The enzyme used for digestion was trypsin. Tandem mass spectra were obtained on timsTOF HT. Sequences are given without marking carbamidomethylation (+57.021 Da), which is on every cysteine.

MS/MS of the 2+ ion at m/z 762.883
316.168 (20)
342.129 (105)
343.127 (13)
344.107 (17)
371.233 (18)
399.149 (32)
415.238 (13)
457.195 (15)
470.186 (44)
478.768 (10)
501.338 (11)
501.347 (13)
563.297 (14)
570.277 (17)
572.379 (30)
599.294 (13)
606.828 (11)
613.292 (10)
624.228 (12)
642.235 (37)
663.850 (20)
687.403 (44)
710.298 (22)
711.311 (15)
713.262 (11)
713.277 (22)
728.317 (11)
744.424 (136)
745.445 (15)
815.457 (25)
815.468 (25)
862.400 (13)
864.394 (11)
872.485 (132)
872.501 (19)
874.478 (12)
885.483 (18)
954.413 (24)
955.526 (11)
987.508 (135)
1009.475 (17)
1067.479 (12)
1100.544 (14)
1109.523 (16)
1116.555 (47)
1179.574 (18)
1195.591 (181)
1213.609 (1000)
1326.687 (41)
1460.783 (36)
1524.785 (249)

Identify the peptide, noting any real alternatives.
[Gln->pyro-Glu]-QSLPEDGAGDALQIK (99%)

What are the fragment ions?
internal PED: 342.129
y3-NH3: 371.233
internal PEDG: 399.149
internal PEDGA: 470.186
y4: 501.338
y5: 572.379
y13++: 663.850
y6: 687.403
b7: 710.298
y7: 744.424
y8: 815.457
y9: 872.485
y10: 987.508
y11: 1116.555
y12-H2O: 1195.591
y12: 1213.609
y13: 1326.687

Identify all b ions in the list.
b7.

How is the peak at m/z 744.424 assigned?
For m/z 744.424, the assignment is y7: the last 7 residues (GDALQIK), charge 1+.

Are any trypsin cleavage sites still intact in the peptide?
There are none.

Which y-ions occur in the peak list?
y4, y5, y6, y7, y8, y9, y10, y11, y12 and y13.